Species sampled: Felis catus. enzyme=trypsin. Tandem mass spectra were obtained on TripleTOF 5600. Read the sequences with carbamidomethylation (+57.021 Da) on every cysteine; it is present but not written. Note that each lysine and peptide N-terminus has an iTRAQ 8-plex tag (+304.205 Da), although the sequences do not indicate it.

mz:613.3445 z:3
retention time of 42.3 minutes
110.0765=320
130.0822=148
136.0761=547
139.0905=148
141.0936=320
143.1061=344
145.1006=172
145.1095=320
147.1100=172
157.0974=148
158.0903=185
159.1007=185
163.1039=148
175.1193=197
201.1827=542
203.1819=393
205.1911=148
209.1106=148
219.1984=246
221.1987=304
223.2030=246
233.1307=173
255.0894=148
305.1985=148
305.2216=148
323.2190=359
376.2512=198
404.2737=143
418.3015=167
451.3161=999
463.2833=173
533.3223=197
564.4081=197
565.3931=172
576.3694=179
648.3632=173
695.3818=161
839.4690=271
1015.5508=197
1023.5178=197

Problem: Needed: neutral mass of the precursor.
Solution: Take the m/z, subtract 1.00728, multiply what remains by 3, and you get 1837.012 Da.

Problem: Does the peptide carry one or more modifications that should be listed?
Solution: No, nothing to report.

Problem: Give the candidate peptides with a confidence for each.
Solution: LDDFLDLNHK
Match confidence: good, 95%

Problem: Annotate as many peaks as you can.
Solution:
418.3015	b1
451.3161	y1
533.3223	b2
648.3632	b3
1023.5178	b6

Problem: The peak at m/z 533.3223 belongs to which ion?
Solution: The identity of the m/z 533.3223 peak is b2: the first 2 residues (LD), charge 1+.

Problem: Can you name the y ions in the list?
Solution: y1.

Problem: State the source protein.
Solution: Ubiquitin-like domain-containing CTD phosphatase 1 (UBLCP1, A0ABI7WS28), residues 297 to 306.

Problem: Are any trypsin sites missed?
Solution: Missed sites: 0.